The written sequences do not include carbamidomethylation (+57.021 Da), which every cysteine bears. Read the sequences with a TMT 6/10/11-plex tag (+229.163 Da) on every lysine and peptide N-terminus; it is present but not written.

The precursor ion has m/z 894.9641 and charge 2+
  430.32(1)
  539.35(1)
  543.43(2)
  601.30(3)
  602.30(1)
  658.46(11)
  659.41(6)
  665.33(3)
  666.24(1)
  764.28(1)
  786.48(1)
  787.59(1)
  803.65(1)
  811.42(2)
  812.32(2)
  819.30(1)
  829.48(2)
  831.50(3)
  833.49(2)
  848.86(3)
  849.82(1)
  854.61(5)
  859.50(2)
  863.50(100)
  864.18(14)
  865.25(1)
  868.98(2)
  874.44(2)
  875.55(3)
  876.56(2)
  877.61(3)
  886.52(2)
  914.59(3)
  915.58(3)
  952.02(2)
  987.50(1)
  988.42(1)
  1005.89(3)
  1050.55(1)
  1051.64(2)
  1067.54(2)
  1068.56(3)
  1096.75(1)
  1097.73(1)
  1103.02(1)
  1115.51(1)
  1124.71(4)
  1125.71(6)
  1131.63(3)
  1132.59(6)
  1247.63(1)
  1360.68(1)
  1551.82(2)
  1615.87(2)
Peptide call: TVLDQQPIPMM[Oxidation]DR (uncertain); or TVLDQQPIPM[Oxidation]MDR (uncertain)
Organism: Mus musculus
Peak identities (best match): y(5) at 665.33, y(7) at 875.55, y(9) at 1131.63, b(4) at 658.46, b(6) at 914.59, b(8) at 1124.71, y(5) iso1 at 666.24

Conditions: In terms of species, the sample is from Mus musculus. Protease for the digest: trypsin. The peptide ions were fragmented by CID; the mass spectrometer was Orbitrap Fusion Lumos. Fragment m/z values are accurate only to about 0.5.